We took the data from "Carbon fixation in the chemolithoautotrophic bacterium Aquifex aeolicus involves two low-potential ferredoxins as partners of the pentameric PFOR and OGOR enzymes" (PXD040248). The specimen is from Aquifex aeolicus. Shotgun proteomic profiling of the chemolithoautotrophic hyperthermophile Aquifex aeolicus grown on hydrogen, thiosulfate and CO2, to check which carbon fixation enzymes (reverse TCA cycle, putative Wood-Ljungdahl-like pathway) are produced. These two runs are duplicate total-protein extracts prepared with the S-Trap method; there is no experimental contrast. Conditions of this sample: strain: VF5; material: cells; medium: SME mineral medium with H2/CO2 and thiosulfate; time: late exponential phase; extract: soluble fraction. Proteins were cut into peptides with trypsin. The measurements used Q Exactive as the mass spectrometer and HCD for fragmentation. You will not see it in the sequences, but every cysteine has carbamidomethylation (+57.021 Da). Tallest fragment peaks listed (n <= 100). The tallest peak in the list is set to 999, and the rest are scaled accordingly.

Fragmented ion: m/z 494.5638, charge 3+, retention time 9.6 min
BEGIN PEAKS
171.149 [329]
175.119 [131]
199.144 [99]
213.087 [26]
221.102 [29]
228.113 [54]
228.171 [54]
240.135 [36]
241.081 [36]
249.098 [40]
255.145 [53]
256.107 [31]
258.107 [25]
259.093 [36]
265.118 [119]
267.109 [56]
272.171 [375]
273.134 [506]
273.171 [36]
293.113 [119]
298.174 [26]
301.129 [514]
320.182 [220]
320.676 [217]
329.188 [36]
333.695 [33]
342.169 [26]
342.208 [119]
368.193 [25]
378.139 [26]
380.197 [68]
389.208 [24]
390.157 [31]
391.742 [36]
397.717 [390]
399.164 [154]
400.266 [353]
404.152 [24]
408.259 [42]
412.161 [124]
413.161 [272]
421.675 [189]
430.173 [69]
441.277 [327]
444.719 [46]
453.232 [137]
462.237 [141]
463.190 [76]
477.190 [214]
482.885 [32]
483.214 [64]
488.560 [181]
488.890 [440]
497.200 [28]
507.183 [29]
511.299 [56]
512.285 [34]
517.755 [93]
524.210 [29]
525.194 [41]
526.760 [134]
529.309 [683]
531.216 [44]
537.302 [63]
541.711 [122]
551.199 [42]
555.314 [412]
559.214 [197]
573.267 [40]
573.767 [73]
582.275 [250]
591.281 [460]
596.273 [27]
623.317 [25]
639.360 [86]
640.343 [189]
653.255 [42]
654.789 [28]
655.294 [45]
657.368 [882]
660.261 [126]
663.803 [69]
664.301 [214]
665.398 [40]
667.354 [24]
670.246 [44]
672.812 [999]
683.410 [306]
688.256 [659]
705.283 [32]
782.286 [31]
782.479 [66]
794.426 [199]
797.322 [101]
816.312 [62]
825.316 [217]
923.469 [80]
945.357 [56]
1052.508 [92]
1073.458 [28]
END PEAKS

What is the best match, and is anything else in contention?
HYEEEHQEKPR (prob. 99%)

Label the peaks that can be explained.
175.12: y1+, 272.17: y2+, 400.27: y3+, 529.31: y4+, 657.37: y5+, 329.19: y5++, 794.43: y6+, 397.72: y6++, 923.47: y7+, 462.24: y7++, 1052.51: y8+, 526.76: y8++, 591.28: y9++, 672.81: y10++, 301.13: b2+, 430.17: b3+, 559.21: b4+, 688.26: b5+, 825.32: b6+, 413.16: b6++, 477.19: b7++, 541.71: b8++, 255.15: y2-NH3+, 511.30: y4-H2O+, 512.29: y4-NH3+, 639.36: y5-H2O+, 640.34: y5-NH3+, 320.18: y5-H2O++, 320.68: y5-NH3++, 453.23: y7-H2O++, 517.76: y8-H2O++, 582.28: y9-H2O++, 663.80: y10-H2O++, 664.30: y10-NH3++, 412.16: b3-H2O+, 670.25: b5-H2O+, 404.15: b6-H2O++, 273.13: a2+, 531.22: a4+, 660.26: a5+, 797.32: a6+, 488.56: precursor-H2O+++, 488.89: precursor-NH3+++, 241.08: internal-EE-H2O, 249.10: internal-EH-H2O, 258.11: internal-QE, 259.09: internal-EE, 265.12: internal-YE-CO, 267.11: internal-EH, 293.11: internal-YE, 524.21: internal-EEHQ, 525.19: internal-EEEH, 551.20: internal-YEEE